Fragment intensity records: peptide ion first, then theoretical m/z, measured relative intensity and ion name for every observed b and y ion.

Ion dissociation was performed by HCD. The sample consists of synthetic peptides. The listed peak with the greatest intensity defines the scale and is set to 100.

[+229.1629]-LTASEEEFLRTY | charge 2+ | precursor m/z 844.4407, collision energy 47
182.081 18 y1+
283.129 18 y2+
343.254 97 b1+
439.230 21 y3+
444.302 66 b2+
515.339 59 b3+
552.314 13 y4+
602.371 62 b4+
699.382 26 y5+
731.414 100 b5+
828.425 15 y6+
860.456 98 b6+
957.468 14 y7+
989.499 66 b7+
1136.567 10 b8+
1173.542 5 y9+
1244.579 8 y10+
1249.651 2 b9+
1345.627 8 y11+

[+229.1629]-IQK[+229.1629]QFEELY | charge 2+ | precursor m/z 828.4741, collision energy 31
182.081 1 y1+
295.165 1 y2+
343.254 7 b1+
471.313 5 b2+
478.818 8 b4++
552.352 10 b5++
616.874 32 b6++
681.395 100 b7++
737.937 52 b8++
956.629 2 b4+
1103.698 1 b5+
1185.635 4 y7+
1232.740 2 b6+
1313.694 8 y8+
1361.783 2 b7+

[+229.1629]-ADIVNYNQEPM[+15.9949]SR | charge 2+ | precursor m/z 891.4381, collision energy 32
175.119 11 y1+
301.207 22 b1+
416.234 100 b2+
506.239 33 y4+
529.318 44 b3+
628.387 44 b4+
742.430 33 b5+
905.493 22 b6+
1019.536 11 b7+
1147.594 22 b8+
1154.490 11 y9+
1276.637 56 b9+
1366.642 11 y11+

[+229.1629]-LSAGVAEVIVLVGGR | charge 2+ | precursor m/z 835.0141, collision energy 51
175.119 40 y1+
232.140 8 y2+
289.162 17 y3+
343.254 53 b1+
388.230 13 y4+
430.286 44 b2+
471.293 4 y9++
501.323 37 b3+
558.345 76 b4+
600.383 8 y6+
657.413 74 b5+
713.467 5 y7+
728.450 61 b6+
812.535 7 y8+
857.493 100 b7+
941.578 2 y9+
956.561 20 b8+
1012.615 3 y10+
1069.646 2 b9+
1111.683 1 y11+
1168.714 2 b10+
1239.742 1 y13+
1326.774 2 y14+

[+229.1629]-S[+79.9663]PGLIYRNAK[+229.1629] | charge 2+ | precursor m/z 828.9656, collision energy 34
376.276 21 y1+
397.169 22 b1+
447.313 9 y2+
497.306 4 y6++
561.356 12 y3+
630.885 100 y9++
664.327 4 b4+
717.457 3 y4+
880.520 6 y5+
993.604 5 y6+
1163.710 3 y8+
1260.763 29 y9+

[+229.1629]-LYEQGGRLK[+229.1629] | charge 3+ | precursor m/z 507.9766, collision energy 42
323.234 2 y3++
343.254 59 b1+
376.276 100 y1+
380.256 6 y5++
444.285 30 y6++
489.360 60 y2+
506.318 52 b2+
508.806 7 y7++
517.285 15 b7++
573.827 2 b8++
590.338 34 y8++
635.360 48 b3+
759.504 5 y5+
763.419 10 b4+
820.440 5 b5+
877.462 9 b6+
887.562 3 y6+
1179.668 4 y8+

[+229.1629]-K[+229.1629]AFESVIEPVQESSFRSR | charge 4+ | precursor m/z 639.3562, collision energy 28
175.119 16 y1+
262.151 5 y2+
294.218 11 b1++
329.736 11 b2++
370.196 37 y6++
403.270 16 b3++
467.792 26 b4++
498.746 5 y8++
511.308 16 b5++
560.842 37 b6++
596.807 74 y10++
617.384 32 b7++
652.353 5 y5+
661.328 5 y11++
681.905 100 b8++
717.870 16 y12++
730.432 5 b9++
765.091 5 b16+++
779.966 16 b10++
794.102 5 b17+++
810.921 11 y14++
875.442 11 y15++
948.976 5 y16++

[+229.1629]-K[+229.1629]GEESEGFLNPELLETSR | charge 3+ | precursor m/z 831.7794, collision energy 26
175.119 4 y1+
262.151 1 y2+
294.218 2 b1++
363.199 9 y3+
387.250 8 b3++
451.771 14 b4++
472.756 19 y8++
492.241 6 y4+
495.287 6 b5++
529.777 6 y9++
559.808 24 b6++
588.319 19 b7++
605.325 8 y5+
661.853 56 b8++
718.409 71 y6+
775.417 100 b10++
823.943 2 b11++
847.452 4 y7+
888.464 15 b12++
902.535 1 b4+
944.505 53 y8+
945.006 8 b13++
989.567 1 b5+
1001.549 5 b14++
1058.548 24 y9+
1066.070 5 b15++
1116.594 1 b16++
1118.609 2 b6+
1160.110 2 b17++
1171.632 10 y10+
1175.631 2 b7+
1318.700 2 y11+
1322.699 4 b8+
1375.722 6 y12+
1435.783 4 b9+
1504.764 1 y13+
1549.826 4 b10+
1591.796 2 y14+

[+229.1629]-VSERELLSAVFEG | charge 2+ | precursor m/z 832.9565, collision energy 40
205.082 5 y2+
329.239 16 b1+
352.150 7 y3+
472.274 12 b6++
528.816 17 b7++
545.313 11 b3+
572.332 84 b8++
607.851 100 b9++
657.385 41 b10++
701.414 4 b4+
730.919 10 b11++
795.440 5 b12++
830.457 3 b5+
943.541 5 b6+
1056.625 4 b7+
1120.600 3 y10+
1143.657 8 b8+
1214.694 18 b9+
1313.763 4 b10+
1336.674 4 y12+

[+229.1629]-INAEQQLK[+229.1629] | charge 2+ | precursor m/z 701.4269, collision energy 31
343.254 67 b1+
376.276 67 y1+
457.297 28 b2+
489.360 37 y2+
528.334 25 b3+
617.418 30 y3+
657.377 43 b4+
745.477 43 y4+
785.435 28 b5+
874.520 31 y5+
913.494 48 b6+
945.557 24 y6+
1026.578 37 b7+
1059.600 100 y7+

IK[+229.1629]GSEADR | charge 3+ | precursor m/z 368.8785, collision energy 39
175.119 100 y1+
236.178 2 b2++
290.146 10 y2+
361.183 41 y3+
471.349 4 b2+
490.226 21 y4+
496.272 14 y7++
528.371 1 b3+
577.258 5 y5+
634.279 22 y6+